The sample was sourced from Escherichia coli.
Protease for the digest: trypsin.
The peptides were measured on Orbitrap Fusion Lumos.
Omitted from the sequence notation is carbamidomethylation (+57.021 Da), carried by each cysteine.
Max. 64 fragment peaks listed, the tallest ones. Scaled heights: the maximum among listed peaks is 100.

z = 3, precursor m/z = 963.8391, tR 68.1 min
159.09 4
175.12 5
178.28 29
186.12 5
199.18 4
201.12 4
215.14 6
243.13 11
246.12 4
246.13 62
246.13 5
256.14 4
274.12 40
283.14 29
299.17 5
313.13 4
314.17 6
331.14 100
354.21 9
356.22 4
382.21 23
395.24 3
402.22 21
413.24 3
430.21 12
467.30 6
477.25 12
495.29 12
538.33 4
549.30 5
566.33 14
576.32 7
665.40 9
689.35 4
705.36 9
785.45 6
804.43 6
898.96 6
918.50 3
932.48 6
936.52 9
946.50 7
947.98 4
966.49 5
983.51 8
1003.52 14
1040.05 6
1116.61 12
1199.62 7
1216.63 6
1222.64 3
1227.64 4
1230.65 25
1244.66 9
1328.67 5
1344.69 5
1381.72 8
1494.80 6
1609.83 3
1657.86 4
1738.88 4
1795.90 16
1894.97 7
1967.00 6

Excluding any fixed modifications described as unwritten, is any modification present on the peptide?
No modifications to list.

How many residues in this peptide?
A total of 27 residues.

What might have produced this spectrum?
CIGVPGQVLAVGEDIHQLAQVEVCGIK (0.99)

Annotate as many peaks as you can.
ion	m/z
y4	477.25
y5	576.32
y6	705.36
y7	804.43
y8	932.48
y9	1003.52
y10	1116.61
y11	1244.66
y12	1381.72
y13	1494.80
y14	1609.83
y15	1738.88
y16	1795.90
y17	1894.97
y17 2+	947.98
y18 2+	983.51
y19 2+	1040.05
y23 2+	1230.65
b2	274.12
b3	331.14
b4	430.21
y11-NH3	1227.64
b3-H2O	313.13
a2	246.13
a4	402.22
internal PGQ	283.14
internal AQV	299.17
internal VPGQ	382.21
internal PGQVL	495.29
internal PGQVLA	566.33